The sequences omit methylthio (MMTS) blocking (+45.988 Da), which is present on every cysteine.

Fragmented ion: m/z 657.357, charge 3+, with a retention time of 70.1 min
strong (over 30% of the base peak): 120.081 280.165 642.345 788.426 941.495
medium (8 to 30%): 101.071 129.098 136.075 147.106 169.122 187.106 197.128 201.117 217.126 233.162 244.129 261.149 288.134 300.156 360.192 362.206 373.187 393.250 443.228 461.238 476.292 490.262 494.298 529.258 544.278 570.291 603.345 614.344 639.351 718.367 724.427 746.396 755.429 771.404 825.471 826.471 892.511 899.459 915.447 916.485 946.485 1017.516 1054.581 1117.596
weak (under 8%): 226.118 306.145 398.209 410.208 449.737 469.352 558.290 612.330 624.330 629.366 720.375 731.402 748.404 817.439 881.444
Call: DKVDAILADLQGQIQTNK
ID confidence: confident
Lower-ranked matches: nothing close
Formula: C84H144N24O30; Calculated mass: 1969.0480 Da; Explained intensity: 41%
Assigned peaks: {"101.071": "immonium Q", "226.118": "b2-H2O", "244.129": "b2", "300.156": "internal DAI", "362.206": "y3", "449.737": "y8-H2O++", "490.262": "y4", "529.258": "b5", "603.345": "y5", "624.330": "b6-H2O", "642.345": "b6", "731.402": "y6", "748.404": "y14-NH3++", "755.429": "b7", "771.404": "y7-NH3", "788.426": "y7", "826.471": "b8", "899.459": "y8-NH3", "916.485": "y8", "941.495": "b9", "1054.581": "b10"}

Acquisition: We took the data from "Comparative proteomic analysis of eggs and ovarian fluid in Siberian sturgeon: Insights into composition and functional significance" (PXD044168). Organism of origin: Acipenser baerii. Comparative proteomic study of eggs and ovarian fluid collected from the same five hormonally stimulated Siberian sturgeon females in the spawning season. The aim was to characterise the protein composition of both materials and identify differentially abundant proteins and their functions. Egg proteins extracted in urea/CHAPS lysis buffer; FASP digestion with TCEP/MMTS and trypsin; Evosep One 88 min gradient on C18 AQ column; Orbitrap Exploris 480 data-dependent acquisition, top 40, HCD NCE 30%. Enzyme used for proteolysis: trypsin. Acquisition was done on Orbitrap Exploris 480.